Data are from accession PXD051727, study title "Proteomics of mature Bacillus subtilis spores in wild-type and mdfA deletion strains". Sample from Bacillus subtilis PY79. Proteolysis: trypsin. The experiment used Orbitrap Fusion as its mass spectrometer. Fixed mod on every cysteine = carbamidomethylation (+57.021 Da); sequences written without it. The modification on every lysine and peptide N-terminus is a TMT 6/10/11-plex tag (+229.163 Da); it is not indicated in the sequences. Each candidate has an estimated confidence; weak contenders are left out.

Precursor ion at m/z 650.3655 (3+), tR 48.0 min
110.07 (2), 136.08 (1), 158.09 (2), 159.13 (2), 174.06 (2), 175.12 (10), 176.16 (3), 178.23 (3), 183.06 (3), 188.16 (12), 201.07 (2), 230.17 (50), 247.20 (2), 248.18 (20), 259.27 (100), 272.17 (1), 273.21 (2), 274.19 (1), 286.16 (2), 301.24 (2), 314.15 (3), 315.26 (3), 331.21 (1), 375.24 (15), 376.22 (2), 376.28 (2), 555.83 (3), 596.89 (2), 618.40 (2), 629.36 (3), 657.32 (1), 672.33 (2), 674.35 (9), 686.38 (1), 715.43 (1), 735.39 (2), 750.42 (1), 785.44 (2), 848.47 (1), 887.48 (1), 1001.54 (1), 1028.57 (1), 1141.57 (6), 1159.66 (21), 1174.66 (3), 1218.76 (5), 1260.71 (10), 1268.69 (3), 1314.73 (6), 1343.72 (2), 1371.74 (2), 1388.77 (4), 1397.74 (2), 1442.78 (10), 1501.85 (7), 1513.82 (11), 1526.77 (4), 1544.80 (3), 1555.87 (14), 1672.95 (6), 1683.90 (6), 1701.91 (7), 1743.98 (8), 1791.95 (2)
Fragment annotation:
175.12 → y1 +R
274.19 → y2 +V
375.24 → y3 +T
674.35 → y6 +PSD
1159.66 → y9 +GAK
1260.71 → y10 +T
1388.77 → y11 +Q
1501.85 → y12 +L
158.09 → y1-NH3
657.32 → y6-NH3
1371.74 → y11-NH3
686.38 → y11-NH3++
230.17 → tag ion
Plausible peptides:
1) W[Dioxidation]LQTGAKPSDTVR, 0.90
Mods: dioxidation on W1 | Share of listed intensity explained: 32% | Bond coverage: 8 of 12 | Protein: Small ribosomal subunit protein bS16 (rpsP, P21474) | Protein positions: 59-71 | Organism: Bacillus subtilis | Measured neutral mass: 1948.075 Da